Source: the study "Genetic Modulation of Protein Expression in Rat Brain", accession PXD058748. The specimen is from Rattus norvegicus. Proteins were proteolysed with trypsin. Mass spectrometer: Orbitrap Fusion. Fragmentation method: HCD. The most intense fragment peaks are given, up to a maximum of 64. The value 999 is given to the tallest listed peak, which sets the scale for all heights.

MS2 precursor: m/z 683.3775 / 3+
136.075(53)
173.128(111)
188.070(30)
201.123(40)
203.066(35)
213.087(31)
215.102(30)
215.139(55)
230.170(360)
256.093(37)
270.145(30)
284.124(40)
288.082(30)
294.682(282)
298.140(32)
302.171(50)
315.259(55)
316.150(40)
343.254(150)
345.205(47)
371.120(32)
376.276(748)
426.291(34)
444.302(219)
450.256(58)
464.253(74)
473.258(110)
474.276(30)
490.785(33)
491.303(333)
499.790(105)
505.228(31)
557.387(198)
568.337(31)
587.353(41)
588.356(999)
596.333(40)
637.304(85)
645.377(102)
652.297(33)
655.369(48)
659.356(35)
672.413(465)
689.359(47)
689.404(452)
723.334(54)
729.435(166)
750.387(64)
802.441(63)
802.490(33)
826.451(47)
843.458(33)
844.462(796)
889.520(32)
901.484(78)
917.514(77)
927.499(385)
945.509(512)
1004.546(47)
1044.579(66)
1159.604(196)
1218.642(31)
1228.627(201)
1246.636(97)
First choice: (+229.16)-LTLDGDTVDSITPDK(+229.16)
Reliability: secure, 99%
Modified residues: a TMT 6/10/11-plex tag on the N-terminus and a TMT 6/10/11-plex tag on K15
Chemical formula: C83[13C]8H152N18[15N]2O32
Monoisotopic mass: 2047.1091 Da
Mass error: +0.8 ppm
Bond coverage: 14 of 14
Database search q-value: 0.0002
From protein: DDHD domain containing 1 (Ddhd1, A0A8I5ZSB2)
Measured neutral mass: 2047.111 Da
Assignments: int. TV-28 173.128, int. TV 201.123, int. DS 203.066, int. PD 213.087, int. VD 215.102, int. TL 215.139, whole tag 230.170, int. DGD 288.082, y3(2+) 294.682, int. DTV-18 298.140, int. SIT 302.171, a1 315.259, int. DTV 316.150, b1 343.254, y4(2+) 345.205, y1 376.276, b2-18 426.291, b2 444.302, y2-17 474.276, y2 491.303, b3 557.387, y3 588.356, b4 672.413, y4 689.404, b5 729.435, y5 802.490, b6-18 826.451, b6 844.462, y6 889.520, a7 917.514, b7-18 927.499, b7 945.509, y7 1004.546, b8 1044.579, b9 1159.604, a10 1218.642, b10-18 1228.627, b10 1246.636